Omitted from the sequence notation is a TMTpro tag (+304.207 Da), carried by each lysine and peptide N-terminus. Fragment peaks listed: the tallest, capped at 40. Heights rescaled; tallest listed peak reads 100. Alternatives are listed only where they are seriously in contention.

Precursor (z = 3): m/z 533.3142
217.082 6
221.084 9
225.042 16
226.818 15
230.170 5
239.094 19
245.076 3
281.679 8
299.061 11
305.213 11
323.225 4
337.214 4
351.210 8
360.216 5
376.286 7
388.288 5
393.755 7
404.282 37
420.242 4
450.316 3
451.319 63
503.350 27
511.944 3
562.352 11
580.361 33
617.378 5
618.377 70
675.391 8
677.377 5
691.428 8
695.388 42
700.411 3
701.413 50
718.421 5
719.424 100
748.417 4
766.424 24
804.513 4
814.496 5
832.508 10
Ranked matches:
#1 VVDTLADEK: confident
Mass error: -0.8 ppm; Backbone bonds with an ion: 8 of 8; From protein: Efflux transporter (nolG, Q6MIU0); Species: Bdellovibrio bacteriovorus
Peaks accounted for: 217.082 [internal-DT] | 245.076 [internal-DE] | 281.679 [y2-H2O^2] | 305.213 [intact tag] | 376.286 [a1] | 404.282 [b1] | 451.319 [y1] | 503.350 [b2] | 562.352 [y2-H2O] | 580.361 [y2] | 618.377 [b3] | 677.377 [y3-H2O] | 691.428 [a4] | 695.388 [y3] | 701.413 [b4-H2O] | 719.424 [b4] | 748.417 [y4-H2O] | 766.424 [y4] | 804.513 [a5] | 814.496 [b5-H2O] | 832.508 [b5]

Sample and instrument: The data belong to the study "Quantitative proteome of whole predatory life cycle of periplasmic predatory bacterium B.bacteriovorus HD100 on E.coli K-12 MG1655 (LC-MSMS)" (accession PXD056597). Source organism: Bdellovibrio bacteriovorus HD100. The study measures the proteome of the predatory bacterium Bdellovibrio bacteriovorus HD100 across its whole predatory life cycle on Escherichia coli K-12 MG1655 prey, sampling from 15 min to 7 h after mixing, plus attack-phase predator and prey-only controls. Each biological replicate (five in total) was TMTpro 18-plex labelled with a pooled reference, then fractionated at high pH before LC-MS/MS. Experimental condition: strain: HD100 and K-12 MG1655; material: cell pellet; genotype: wild type; medium: Ca/HEPES buffer. Peptides were produced with trypsin as the protease. Mass spectrometer used: Orbitrap Fusion Lumos.